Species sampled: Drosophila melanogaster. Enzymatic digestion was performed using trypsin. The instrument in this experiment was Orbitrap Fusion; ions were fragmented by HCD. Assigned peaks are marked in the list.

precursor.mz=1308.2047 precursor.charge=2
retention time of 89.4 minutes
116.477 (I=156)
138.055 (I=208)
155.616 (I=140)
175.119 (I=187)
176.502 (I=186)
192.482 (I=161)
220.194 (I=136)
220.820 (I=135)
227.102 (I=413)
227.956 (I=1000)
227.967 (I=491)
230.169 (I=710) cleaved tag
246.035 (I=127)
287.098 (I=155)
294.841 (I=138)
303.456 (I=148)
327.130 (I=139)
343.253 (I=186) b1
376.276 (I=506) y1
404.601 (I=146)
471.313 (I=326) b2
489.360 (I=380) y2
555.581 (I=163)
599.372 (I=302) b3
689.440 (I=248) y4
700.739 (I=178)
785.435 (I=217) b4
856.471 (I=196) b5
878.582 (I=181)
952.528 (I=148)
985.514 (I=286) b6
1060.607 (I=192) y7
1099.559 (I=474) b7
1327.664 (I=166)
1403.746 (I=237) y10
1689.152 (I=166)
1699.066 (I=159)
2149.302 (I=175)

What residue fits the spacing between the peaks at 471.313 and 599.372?
Observed difference: 128.059. Matching residue: glutamine (Q). Residue mass: 128.059.

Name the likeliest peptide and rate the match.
{"[TMT6plex]-LQQE[Carbamidomethyl]AENITNQLEEAELK[TMT6plex]": "90%"}

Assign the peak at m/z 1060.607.
m/z: 1060.607 | Ion: y7 | Description: the last 7 residues (LEEAELK), charge 1+

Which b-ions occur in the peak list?
b1, b2, b3, b4, b5, b6 and b7.